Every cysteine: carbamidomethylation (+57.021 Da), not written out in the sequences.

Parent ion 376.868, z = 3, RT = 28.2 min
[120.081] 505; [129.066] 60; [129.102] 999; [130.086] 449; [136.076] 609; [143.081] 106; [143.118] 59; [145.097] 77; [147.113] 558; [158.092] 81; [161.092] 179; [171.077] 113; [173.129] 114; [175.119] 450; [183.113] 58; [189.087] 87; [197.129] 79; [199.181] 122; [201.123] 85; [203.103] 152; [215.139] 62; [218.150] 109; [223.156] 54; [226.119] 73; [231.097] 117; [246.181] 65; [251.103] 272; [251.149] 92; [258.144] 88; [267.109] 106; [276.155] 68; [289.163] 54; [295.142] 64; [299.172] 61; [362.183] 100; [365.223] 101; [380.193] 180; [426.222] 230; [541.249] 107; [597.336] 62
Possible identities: {"TSTELHEIAK": "highly likely"}
Molecular formula: C48H81N13O18 | Theoretical neutral mass: 1127.5823 Da | Share of listed intensity explained: 43% | From protein: OmpA family protein (TDE_2148, Q73KR9) | Organism: Treponema denticola | Observed mass: 1127.582 Da | Order taken from the database: T1-S2, T3-L5, H6-I8
Annotation:
[120.081] 505 = unassigned; [129.066] 60 = unassigned; [129.102] 999 = y1-H2O; [130.086] 449 = y1-NH3; [136.076] 609 = unassigned; [143.081] 106 = unassigned; [143.118] 59 = unassigned; [145.097] 77 = unassigned; [147.113] 558 = y1; [158.092] 81 = unassigned; [161.092] 179 = a2; [171.077] 113 = b2-H2O; [173.129] 114 = unassigned; [175.119] 450 = unassigned; [183.113] 58 = unassigned; [189.087] 87 = b2; [197.129] 79 = unassigned; [199.181] 122 = unassigned; [201.123] 85 = y2-NH3; [203.103] 152 = unassigned; [215.139] 62 = unassigned; [218.150] 109 = y2; [223.156] 54 = unassigned; [226.119] 73 = unassigned; [231.097] 117 = unassigned; [246.181] 65 = unassigned; [251.103] 272 = unassigned; [251.149] 92 = unassigned; [258.144] 88 = unassigned; [267.109] 106 = unassigned; [276.155] 68 = unassigned; [289.163] 54 = unassigned; [295.142] 64 = unassigned; [299.172] 61 = y5^2; [362.183] 100 = int(ELH-H2O); [365.223] 101 = unassigned; [380.193] 180 = int(ELH); [426.222] 230 = unassigned; [541.249] 107 = unassigned; [597.336] 62 = y5

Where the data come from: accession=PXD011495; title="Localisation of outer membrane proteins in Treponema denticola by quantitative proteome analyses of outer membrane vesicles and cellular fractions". Sampled organism(s): Treponema denticola ATCC 35405. The sample: strain: ATCC 35405. Digestion protease: trypsin. Acquisition: HCD on Q Exactive.